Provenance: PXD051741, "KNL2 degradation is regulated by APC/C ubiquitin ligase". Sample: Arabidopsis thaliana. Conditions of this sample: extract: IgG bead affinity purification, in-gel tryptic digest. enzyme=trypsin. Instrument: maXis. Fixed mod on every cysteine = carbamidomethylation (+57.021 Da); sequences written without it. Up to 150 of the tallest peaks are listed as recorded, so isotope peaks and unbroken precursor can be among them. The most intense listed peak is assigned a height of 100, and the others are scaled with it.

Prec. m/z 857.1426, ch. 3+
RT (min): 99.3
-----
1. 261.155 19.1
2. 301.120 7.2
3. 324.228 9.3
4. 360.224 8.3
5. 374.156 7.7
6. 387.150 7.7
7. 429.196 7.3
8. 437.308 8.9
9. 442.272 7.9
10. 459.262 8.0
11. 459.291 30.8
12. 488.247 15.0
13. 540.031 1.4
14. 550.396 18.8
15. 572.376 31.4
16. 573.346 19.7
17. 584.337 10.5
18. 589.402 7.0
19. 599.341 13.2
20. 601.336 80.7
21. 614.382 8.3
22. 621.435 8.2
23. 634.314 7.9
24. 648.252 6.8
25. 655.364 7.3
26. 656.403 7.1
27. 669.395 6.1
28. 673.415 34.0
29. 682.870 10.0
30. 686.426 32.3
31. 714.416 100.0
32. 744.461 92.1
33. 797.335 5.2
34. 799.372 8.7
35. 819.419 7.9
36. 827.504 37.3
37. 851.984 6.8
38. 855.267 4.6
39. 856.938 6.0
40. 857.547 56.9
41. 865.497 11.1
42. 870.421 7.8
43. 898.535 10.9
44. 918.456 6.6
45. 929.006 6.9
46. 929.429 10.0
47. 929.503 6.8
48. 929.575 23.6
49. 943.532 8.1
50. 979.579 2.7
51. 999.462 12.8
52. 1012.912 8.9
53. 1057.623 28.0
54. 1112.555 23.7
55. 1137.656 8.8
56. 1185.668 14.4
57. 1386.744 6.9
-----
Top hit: GGYPILIIAEDIEQEALATLVVNK
Probability: 0.99
PTMs: none
Precursor mass error: +0.4 ppm
Intensity explained: 64%
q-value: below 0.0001
Order not shown by the fragments: G1-I5, E10-E13, E15-L17, N23-K24
Fragment matches: 261.155 is y2 | 360.224 is y3 | 459.291 is y4 | 572.376 is y5 | 673.415 is y6 | 744.461 is y7 | 1057.623 is y10 | 1185.668 is y11 | 488.247 is b5 | 601.336 is b6 | 714.416 is b7 | 827.504 is b8 | 898.535 is b9 | 656.403 is y6-NH3 | 584.337 is y11-H2O++ | 1137.656 is y21-H2O++ | 686.426 is a7 | 324.228 is int(PIL) | 387.150 is int(EQE) | 429.196 is int(IAED) | 437.308 is int(PILI) | 550.396 is int(PILII) | 621.435 is int(PILIIA)